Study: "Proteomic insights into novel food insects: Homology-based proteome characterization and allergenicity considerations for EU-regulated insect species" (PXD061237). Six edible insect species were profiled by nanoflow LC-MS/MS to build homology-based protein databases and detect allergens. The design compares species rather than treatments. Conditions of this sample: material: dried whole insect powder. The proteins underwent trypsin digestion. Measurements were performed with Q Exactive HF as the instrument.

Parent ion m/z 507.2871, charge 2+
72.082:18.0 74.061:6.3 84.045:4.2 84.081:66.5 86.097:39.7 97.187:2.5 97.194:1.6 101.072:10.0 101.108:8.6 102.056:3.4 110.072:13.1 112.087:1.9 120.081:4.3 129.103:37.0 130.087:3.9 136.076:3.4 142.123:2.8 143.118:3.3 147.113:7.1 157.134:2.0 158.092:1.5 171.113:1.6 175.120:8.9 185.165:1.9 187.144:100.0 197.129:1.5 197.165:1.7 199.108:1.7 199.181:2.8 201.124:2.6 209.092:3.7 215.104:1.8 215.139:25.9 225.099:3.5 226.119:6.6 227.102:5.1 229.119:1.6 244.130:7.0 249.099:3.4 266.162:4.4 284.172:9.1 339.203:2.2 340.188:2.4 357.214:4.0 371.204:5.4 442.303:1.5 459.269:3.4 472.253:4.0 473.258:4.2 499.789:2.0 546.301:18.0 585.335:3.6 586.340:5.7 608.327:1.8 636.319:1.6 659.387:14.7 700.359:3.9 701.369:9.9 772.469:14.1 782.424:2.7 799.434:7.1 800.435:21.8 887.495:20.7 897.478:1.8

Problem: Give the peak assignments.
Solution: 147.113 -> y1 +K, 284.172 -> y2 +H, 371.204 -> y3 +S, 472.253 -> y4 +T, 585.335 -> y5 +I, 700.359 -> y6 +D, 799.434 -> y7 +V, 215.139 -> b2 +TI, 129.103 -> y1-H2O, 130.087 -> y1-NH3, 266.162 -> y2-H2O, 197.129 -> b2-H2O, 74.061 -> a1, 187.144 -> a2, 201.124 -> internal-DI-CO, 215.104 -> internal-VD, 225.099 -> internal-SH, 229.119 -> internal-DI, 72.082 -> V immonium, 84.081 -> K-NH3 immonium, 86.097 -> L/I immonium, 101.108 -> K immonium, 110.072 -> H immonium

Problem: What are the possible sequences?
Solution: TIVDITSHK, probability 0.99

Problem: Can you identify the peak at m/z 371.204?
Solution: The m/z 371.204 peak is y3, meaning the last 3 residues (SHK), charge 1+.

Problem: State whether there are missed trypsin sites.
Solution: None.